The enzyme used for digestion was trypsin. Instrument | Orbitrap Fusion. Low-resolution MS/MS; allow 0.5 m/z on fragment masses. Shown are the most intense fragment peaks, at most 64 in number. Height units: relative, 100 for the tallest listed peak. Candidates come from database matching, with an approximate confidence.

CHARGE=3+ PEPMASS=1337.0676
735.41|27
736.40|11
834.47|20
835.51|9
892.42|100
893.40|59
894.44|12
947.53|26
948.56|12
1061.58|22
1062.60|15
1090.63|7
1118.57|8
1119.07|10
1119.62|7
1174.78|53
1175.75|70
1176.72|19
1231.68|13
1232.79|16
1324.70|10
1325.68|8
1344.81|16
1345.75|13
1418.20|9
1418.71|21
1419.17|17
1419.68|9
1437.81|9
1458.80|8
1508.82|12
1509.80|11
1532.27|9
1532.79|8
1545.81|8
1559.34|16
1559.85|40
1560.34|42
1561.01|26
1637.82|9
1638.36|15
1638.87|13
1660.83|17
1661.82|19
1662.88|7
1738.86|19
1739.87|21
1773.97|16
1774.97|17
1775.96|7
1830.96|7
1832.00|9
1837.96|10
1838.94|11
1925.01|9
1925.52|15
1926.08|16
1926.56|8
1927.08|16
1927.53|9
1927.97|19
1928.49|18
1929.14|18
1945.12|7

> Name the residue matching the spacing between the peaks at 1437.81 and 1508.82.
A gap of 71.01 fits alanine (A), residue mass 71.04.

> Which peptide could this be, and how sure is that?
1) [TMTpro]-TITDVINIGIGGSDLGPLMVTEALK[TMTpro]PYSSEGPR (prob. 99%)

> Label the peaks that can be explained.
y8 892.42
y9 1324.70
y10 1437.81
y11 1508.82
y12 1637.82
y13 1738.86
y14 1837.96
y18(2+) 1119.07
y20(2+) 1232.79
y25(2+) 1418.71
y27(2+) 1532.27
y29(2+) 1638.36
b4 735.41
b5 834.47
b6 947.53
b7 1061.58
b9 1231.68
b10 1344.81
b12 1458.80
b13 1545.81
b14 1660.83
b15 1773.97
b16 1830.96
b25(2+) 1559.85
b8 or y19(2+) 1174.78
b4 13C 736.40
b5 13C 835.51
y8 13C 893.40
b6 13C 948.56
b7 13C 1062.60
y9 13C 1325.68
b10 13C 1345.75
y11 13C 1509.80
b14 13C 1661.82
y13 13C 1739.87
b15 13C 1774.97
b16 13C 1832.00
y14 13C 1838.94

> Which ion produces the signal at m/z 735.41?
For m/z 735.41, the assignment is b4: the first 4 residues (TITD), charge 1+.

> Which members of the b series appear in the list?
b4, b5, b6, b7, b9, b10, b12, b13, b14, b15, b16 and b25.